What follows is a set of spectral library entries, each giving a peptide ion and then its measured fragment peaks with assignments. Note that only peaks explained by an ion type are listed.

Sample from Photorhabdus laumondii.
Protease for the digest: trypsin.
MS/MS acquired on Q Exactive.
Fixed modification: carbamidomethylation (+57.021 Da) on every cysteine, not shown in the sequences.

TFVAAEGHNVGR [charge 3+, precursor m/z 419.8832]
```
m=102.06 h=4 "imm(E)"
m=110.07 h=7 "imm(H)"
m=115.09 h=7 "internal AA-CO"
m=120.08 h=21 "imm(F)"
m=143.08 h=10 "internal AA"
m=143.12 h=12 "internal VA-CO"
m=158.10 h=2 "y1-NH3+"
m=171.11 h=17 "internal VA"
m=173.09 h=2 "internal AE-CO"
m=175.12 h=4 "y1+"
m=195.09 h=2 "internal GH"
m=201.09 h=3 "internal AE"
m=219.15 h=8 "internal FV-CO"
m=221.13 h=100 "a2+"
m=232.14 h=7 "y2+"
m=242.15 h=5 "internal VAA"
m=247.14 h=3 "internal FV"
m=249.12 h=26 "b2+"
m=272.12 h=2 "internal AAE"
m=291.66 h=8 "y5++"
m=320.17 h=14 "y6++"
m=331.21 h=5 "y3+"
m=348.19 h=2 "b3+"
m=375.69 h=8 "y7-H2O++"
m=384.69 h=11 "y7++"
m=428.22 h=1 "y4-NH3+"
m=445.25 h=13 "y4+"
m=446.72 h=3 "y9-H2O++"
m=447.22 h=2 "y9-NH3++"
m=455.73 h=39 "y9++"
m=505.26 h=17 "y10++"
m=582.31 h=8 "y5+"
m=639.33 h=23 "y6+"
m=750.36 h=2 "y7-H2O+"
m=768.38 h=14 "y7+"
m=839.41 h=16 "y8+"
m=910.45 h=8 "y9+"
```
Estimated confidence: near certain

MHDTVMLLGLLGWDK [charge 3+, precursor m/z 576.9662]
```
m=129.10 h=11 "y1-H2O+"
m=130.09 h=7 "y1-NH3+"
m=143.12 h=11 "internal LG-CO"
m=147.11 h=14 "y1+"
m=159.09 h=11 "imm(W)"
m=171.11 h=9 "internal LG"
m=199.18 h=10 "internal LL-CO"
m=216.11 h=5 "internal GW-CO"
m=227.18 h=5 "internal LL"
m=244.11 h=7 "internal GW"
m=244.13 h=3 "y2-H2O+"
m=253.09 h=4 "internal HD"
m=262.14 h=32 "y2+"
m=269.11 h=13 "b2+"
m=284.20 h=10 "internal LLG"
m=302.11 h=3 "internal WD"
m=341.22 h=6 "internal GLLG"
m=359.14 h=4 "internal GWD"
m=384.13 h=8 "b3+"
m=414.69 h=3 "b7++"
m=448.22 h=17 "y3+"
m=453.21 h=3 "internal HDTV"
m=467.17 h=7 "b4-H2O+"
m=472.22 h=8 "internal LGWD"
m=485.18 h=10 "b4+"
m=499.74 h=3 "b9++"
m=505.24 h=79 "y4+"
m=556.26 h=9 "a5+"
m=566.24 h=18 "b5-H2O+"
m=584.25 h=43 "b5+"
m=618.33 h=55 "y5+"
m=687.29 h=4 "a6+"
m=715.29 h=77 "b6+"
m=731.41 h=16 "y6+"
m=788.43 h=100 "y7+"
m=800.38 h=8 "a7+"
m=810.37 h=8 "b7-H2O+"
m=828.38 h=55 "b7+"
m=901.52 h=28 "y8+"
m=998.48 h=29 "b9+"
m=1014.61 h=6 "y9+"
m=1015.60 h=3 "y9+ isotope"
m=1111.57 h=4 "b10+"
```
Estimated confidence: near certain